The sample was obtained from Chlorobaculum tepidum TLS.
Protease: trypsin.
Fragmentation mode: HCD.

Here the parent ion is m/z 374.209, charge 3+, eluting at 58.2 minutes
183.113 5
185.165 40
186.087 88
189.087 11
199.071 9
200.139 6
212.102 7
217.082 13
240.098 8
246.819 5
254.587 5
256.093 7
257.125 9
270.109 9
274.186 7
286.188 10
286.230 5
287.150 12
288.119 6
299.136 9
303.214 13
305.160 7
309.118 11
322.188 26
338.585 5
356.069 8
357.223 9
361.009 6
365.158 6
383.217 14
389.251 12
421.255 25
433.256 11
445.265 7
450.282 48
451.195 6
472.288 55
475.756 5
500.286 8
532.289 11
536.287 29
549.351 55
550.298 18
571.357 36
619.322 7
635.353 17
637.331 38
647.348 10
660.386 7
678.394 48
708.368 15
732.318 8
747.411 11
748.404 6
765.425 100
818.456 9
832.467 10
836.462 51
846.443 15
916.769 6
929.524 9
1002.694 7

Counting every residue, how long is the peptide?
It contains 10 residues.

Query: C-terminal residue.
K, that is, lysine.

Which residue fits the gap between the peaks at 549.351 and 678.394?
The match is glutamate (E): gap 129.043, residue mass 129.043.

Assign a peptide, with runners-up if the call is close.
VANASEVFRK (99%)

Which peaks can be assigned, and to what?
y2 = 303.214, y3 = 450.282, y4 = 549.351, y5 = 678.394, y6 = 765.425, y6++ = 383.217, y7 = 836.462, y8++ = 475.756, y2-NH3 = 286.188, y3-NH3 = 433.256, y5-H2O = 660.386, y6-H2O = 747.411, y6-NH3 = 748.404, y7-H2O = 818.456, internal ANA = 257.125, internal ASE-H2O = 270.109, internal ASE = 288.119, internal EVFR = 532.289

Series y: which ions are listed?
y2, y3, y4, y5, y6, y7 and y8.

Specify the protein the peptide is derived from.
Histidinol-phosphate aminotransferase (hisC, Q8KD01), residues 298 to 307.

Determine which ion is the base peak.
The ion at m/z 765.425 is y6, corresponding to the last 6 residues (SEVFRK), charge 1+.